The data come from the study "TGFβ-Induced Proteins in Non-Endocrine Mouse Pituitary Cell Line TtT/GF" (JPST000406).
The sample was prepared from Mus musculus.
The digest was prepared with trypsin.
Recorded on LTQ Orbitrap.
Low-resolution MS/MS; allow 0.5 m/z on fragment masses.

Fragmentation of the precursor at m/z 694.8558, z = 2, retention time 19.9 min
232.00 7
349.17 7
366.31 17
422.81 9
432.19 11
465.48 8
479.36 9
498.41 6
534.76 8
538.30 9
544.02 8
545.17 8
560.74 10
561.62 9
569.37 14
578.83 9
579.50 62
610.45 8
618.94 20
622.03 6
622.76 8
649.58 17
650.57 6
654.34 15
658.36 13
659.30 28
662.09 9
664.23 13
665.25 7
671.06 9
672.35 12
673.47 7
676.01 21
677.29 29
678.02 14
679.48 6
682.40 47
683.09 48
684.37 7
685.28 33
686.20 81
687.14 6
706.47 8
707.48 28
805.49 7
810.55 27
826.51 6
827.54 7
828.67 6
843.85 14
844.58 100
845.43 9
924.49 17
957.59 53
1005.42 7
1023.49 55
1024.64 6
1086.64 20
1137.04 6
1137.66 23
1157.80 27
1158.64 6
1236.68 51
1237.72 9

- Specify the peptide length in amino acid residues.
  Its length is 12 residues.

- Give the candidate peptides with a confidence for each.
  #1 AC[Carbamidomethyl]AELHQNVNVK[Label:13C(6)], confident, 99%

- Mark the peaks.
  y(3) 366.31, y(4) 465.48, y(5) 579.50, y(6) 707.48, y(7) 844.58, y(7)²⁺ 422.81, y(8) 957.59, y(8)²⁺ 479.36, y(9) 1086.64, y(9)²⁺ 544.02, y(10) 1157.80, b(2) 232.00, b(4) 432.19, b(5) 545.17, b(6) 682.40, b(7) 810.55, b(8) 924.49, b(9) 1023.49, b(10) 1137.66, b(10)²⁺ 569.37, b(11) 1236.68, b(11)²⁺ 618.94, y(3)-NH3 349.17, y(7)-H2O 826.51, y(7)-NH3 827.54, b(9)-H2O 1005.42, parent-H2O²⁺ 686.20, y(7)+i 845.43, b(9)+i 1024.64, y(10)+i 1158.64, b(11)+i 1237.72

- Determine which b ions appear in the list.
  b2, b4, b5, b6, b7, b8, b9, b10 and b11.

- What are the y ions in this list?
  y3, y4, y5, y6, y7, y8, y9 and y10.

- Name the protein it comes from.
  Vacuolar protein sorting-associated protein 35 (Vps35, Q9EQH3), residues 285 to 296.

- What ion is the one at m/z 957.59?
  The identity of the m/z 957.59 peak is y(8): the last 8 residues (LHQNVNVK), charge 1+.